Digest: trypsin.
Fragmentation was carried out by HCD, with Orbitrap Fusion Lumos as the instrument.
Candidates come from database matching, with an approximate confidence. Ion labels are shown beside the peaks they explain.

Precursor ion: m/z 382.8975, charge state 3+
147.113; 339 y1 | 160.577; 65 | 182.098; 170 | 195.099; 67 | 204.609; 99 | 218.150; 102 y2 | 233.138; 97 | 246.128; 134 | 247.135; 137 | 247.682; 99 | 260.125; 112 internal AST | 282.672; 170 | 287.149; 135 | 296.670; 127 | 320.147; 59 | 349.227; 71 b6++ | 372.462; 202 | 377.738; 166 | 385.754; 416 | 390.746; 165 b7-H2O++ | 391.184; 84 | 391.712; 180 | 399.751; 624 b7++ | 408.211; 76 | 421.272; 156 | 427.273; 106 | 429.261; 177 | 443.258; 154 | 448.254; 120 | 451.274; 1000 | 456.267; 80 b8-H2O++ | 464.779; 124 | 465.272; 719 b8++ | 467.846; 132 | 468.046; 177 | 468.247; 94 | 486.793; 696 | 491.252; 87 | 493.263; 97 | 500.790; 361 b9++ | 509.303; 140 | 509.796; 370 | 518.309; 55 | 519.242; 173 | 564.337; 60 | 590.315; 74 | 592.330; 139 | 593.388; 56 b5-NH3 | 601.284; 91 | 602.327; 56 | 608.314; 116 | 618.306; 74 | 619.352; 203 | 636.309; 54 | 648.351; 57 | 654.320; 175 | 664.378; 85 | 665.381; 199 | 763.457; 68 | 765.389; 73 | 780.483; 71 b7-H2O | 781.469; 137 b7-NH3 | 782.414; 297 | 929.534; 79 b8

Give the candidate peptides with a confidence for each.
LRRIASTMAK
Confidence in the match: firm

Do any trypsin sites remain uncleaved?
2 altogether: after R2 and R3.

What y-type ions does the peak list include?
y1 and y2.

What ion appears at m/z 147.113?
The identity of the m/z 147.113 peak is y1: the last residue (K), charge 1+.